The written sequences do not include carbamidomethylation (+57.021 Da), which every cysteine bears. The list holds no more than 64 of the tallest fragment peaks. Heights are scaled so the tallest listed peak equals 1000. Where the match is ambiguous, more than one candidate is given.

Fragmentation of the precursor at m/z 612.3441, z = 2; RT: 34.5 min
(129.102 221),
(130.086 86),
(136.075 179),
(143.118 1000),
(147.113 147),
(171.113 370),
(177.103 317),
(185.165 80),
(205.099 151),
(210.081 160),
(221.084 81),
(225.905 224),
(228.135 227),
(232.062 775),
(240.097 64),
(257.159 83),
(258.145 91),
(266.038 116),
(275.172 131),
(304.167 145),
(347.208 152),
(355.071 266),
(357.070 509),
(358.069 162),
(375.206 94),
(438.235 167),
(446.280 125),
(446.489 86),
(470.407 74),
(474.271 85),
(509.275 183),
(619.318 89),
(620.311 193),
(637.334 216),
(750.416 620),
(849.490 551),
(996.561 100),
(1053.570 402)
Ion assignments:
y(1) +K 147.113
y(2) +Q 275.172
y(3) +Y 438.235
y(4) +A 509.275
y(5) +Q 637.334
y(6) +I 750.416
y(7) +V 849.490
y(8) +F 996.561
y(9) +G 1053.570
b(2) +GI 171.113
b(3) +G 228.135
b(4) +F 375.206
b(5) +V 474.271
y(1)-H2O 129.102
y(1)-NH3 130.086
y(2)-H2O 257.159
y(2)-NH3 258.145
y(5)-NH3 620.311
a(2) 143.118
a(4) 347.208
a(5) 446.280
int. GF-CO 177.103
int. GF 205.099
int. GFV 304.167
Imm-Y 136.075
Interpretation: GIGFVIQAYQK (confidence 99%)
Chemical formula: C58H90N14O15; Observed mass: 1222.674 Da; Stretches of unproven order: G1-I2

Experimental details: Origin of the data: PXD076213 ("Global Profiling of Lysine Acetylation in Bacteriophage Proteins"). Cleaved with trypsin. The fragmentation method was HCD, and the measurements were made on Q Exactive HF.